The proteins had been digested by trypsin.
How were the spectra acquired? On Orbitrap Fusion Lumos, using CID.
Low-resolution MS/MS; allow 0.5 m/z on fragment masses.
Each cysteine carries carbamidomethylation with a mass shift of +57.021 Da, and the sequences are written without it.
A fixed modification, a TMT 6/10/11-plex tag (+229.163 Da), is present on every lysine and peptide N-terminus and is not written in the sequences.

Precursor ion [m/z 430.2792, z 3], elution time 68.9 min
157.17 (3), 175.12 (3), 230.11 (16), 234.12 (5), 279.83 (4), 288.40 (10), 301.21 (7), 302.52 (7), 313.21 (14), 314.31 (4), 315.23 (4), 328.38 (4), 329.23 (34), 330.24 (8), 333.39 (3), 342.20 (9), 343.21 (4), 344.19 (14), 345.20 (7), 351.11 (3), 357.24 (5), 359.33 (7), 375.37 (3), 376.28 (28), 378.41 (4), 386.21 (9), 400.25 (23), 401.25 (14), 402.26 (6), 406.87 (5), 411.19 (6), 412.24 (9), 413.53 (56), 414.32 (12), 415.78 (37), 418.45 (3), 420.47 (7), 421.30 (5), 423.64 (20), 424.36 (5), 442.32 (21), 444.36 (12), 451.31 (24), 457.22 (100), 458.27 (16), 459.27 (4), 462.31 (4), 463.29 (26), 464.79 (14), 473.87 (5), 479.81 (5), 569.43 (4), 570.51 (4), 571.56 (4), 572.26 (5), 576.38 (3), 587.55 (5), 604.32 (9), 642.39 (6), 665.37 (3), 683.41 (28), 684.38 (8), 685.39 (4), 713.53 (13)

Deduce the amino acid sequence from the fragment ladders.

The uncharged mass of the precursor at m/z 430.2792 (3+) is 1287.816 Da.

y ions, from the C-terminus, starting at water plus a proton (19.018):
y1 376.28: +357.26 = K(+229.16)
y2 463.29: +87.01 = S
y3 576.38: +113.09 = L/I
Remaining mass between the last y ion and MH+: 712.44 = a gap that this step does not resolve

b ladder as read from the N-terminus, with a proton (1.007) as the base:
b1 329.23: +328.22 = V with the terminal +229.16
b? 642.39: +313.16 = a gap that this step does not resolve
b? 713.53: +71.14 = A
The last b ion falls 557.28 short of MH+ minus water, which corresponds to a gap that this step does not resolve

So far the sequence reads V<313.16>ALSK, with masses in place of the unread parts. Leu and Ile weigh the same, so both are written L.

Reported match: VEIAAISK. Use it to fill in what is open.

The gap of 313.16 is EIA, calculated 313.164.
Total: 1287.817 Da calculated, 1287.816 Da from the precursor.

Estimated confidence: secure
Peak assignments:
a1	301.21
b1	329.23
b5²⁺	357.24
y1	376.28
b6²⁺	413.53
y6²⁺	415.78
b7²⁺	457.22
y2	463.29
y3	576.38
b4	642.39
b5	713.53